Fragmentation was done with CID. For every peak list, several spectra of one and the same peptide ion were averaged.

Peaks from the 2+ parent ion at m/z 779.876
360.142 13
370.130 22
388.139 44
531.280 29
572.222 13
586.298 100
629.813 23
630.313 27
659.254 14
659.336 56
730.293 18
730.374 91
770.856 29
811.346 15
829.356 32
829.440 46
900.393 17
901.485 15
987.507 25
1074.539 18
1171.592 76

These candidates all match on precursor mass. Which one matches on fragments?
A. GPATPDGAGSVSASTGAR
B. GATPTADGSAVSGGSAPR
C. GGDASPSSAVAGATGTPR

C, namely GGDASPSSAVAGATGTPR.

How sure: very strong
Fragment annotation:
360.142 → a5
370.130 → b5-H2O
388.139 → b5
531.280 → y5
572.222 → b7
586.298 → y13 2+
629.813 → y14 2+
630.313 → y14 2+ iso1
659.254 → b8
659.336 → y7
730.293 → b9
730.374 → y8
770.856 → precursor-H2O 2+
811.346 → b10-H2O
829.356 → b10
829.440 → y9
900.393 → b11
987.507 → y11
1074.539 → y12
1171.592 → y13